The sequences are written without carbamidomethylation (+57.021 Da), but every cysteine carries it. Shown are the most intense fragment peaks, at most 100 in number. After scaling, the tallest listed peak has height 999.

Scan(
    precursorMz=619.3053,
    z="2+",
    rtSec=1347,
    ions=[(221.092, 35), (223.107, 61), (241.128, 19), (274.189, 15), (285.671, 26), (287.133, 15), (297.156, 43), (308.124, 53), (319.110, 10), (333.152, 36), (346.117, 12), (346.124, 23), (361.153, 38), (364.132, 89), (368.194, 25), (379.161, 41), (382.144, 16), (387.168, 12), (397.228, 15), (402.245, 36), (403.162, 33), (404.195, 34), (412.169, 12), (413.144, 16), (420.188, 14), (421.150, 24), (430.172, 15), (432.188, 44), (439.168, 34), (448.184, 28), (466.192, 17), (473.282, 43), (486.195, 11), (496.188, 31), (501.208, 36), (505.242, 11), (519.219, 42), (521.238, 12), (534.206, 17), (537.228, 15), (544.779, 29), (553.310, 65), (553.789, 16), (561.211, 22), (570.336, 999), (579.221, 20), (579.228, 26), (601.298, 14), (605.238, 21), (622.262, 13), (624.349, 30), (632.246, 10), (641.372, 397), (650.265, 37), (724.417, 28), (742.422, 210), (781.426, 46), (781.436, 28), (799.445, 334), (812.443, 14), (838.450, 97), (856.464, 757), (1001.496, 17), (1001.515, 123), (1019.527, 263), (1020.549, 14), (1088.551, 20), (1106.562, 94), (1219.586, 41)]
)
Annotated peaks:
m/z 274.189: y2
m/z 402.245: y3
m/z 473.282: y4
m/z 570.336: y5
m/z 641.372: y6
m/z 742.422: y7
m/z 799.445: y8
m/z 856.464: y9
m/z 1019.527: y10
m/z 1106.562: y11
m/z 553.789: y11²⁺
m/z 382.144: b3
m/z 439.168: b4
m/z 496.188: b5
m/z 553.310: y5-NH3
m/z 624.349: y6-NH3
m/z 724.417: y7-H2O
m/z 781.436: y8-H2O
m/z 838.450: y9-H2O
m/z 1001.515: y10-H2O
m/z 1088.551: y11-H2O
m/z 544.779: y11-H2O²⁺
m/z 364.132: b3-H2O
m/z 421.150: b4-H2O
m/z 579.221: b6-H2O
m/z 650.265: b7-H2O
m/z 221.092: internal YG
m/z 287.133: internal GGTA
m/z 297.156: internal PAQ
m/z 308.124: internal SYG
m/z 368.194: internal APAQ
m/z 379.161: internal YGGT
Peptide call: MSYGGTAPAQVR
Conf.: 99%
Runners-up: none
Modifications: none; Formula: C52H84N16O17S; Calculated mass: 1236.5921 Da; Precursor error: +3.2 ppm; Matched intensity: 83%; Backbone bonds with an ion: 10 of 11; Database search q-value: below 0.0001; Species: Caulobacter vibrioides; Neutral mass: 1236.596 Da

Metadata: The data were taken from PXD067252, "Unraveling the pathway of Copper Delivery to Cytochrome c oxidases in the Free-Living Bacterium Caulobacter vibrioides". Organism(s): Caulobacter vibrioides NA1000. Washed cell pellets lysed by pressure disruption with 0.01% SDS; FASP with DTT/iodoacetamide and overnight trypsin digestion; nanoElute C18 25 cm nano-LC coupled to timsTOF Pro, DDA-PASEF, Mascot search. The sample: strain: NA1000; material: whole cells. Digestion: trypsin. The instrument was timsTOF Pro.